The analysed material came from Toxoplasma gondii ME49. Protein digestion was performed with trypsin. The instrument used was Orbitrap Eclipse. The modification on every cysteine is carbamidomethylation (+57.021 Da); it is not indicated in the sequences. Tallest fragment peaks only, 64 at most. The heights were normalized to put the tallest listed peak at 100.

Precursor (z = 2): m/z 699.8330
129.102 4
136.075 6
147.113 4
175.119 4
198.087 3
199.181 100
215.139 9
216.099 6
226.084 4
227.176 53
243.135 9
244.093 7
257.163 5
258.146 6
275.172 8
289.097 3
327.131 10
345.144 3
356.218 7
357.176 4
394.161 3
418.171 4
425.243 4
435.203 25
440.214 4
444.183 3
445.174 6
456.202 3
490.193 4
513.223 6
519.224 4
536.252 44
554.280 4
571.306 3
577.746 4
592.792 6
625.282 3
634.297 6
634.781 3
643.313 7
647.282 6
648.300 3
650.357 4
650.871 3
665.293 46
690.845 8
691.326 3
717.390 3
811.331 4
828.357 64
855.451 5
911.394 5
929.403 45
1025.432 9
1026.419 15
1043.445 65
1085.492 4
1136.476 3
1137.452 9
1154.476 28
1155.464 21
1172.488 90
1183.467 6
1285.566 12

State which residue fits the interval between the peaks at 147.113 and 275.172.
The difference is 128.059, which corresponds to glutamine (Q), residue mass 128.059.

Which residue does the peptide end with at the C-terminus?
The residue is lysine (K).

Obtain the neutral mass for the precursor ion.
M = (m/z − 1.00728) × 2 = 1397.651 Da.

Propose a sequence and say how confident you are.
LLENTYETCQK
Confidence in the match: 99%
Also possible: n/a

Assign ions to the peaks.
129.102 y1-18, 136.075 Imm-Y, 147.113 y1, 198.087 int NT-18, 199.181 a2, 215.139 int LE-28, 216.099 int NT, 226.084 int EN-18, 227.176 b2, 243.135 int LE, 244.093 int EN, 257.163 y2-18, 258.146 y2-17, 275.172 y2, 289.097 int CQ, 356.218 b3, 357.176 int LEN, 394.161 int TYE, 418.171 y3-17, 435.203 y3, 456.202 y7-18^2, 513.223 y8-18^2, 519.224 y4-17, 536.252 y4, 554.280 b5-17, 571.306 b5, 577.746 y9-18^2, 634.781 y10-17^2, 647.282 y5-18, 665.293 y5, 691.326 precursor-17^2, 811.331 y6-17, 828.357 y6, 911.394 y7-18, 929.403 y7, 1025.432 y8-18, 1026.419 y8-17, 1043.445 y8, 1154.476 y9-18, 1155.464 y9-17, 1172.488 y9, 1285.566 y10

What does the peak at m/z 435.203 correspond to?
For m/z 435.203, the assignment is y3: the last 3 residues (CQK), charge 1+.

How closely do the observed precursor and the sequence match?
Since the calculated m/z is 699.8321, the error works out to +1.3 ppm.

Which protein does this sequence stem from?
Trichohyalin (TGME49_225200, S8EXC3), residues 1201 to 1211.

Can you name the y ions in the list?
y1, y2, y3, y4, y5, y6, y7, y8, y9 and y10.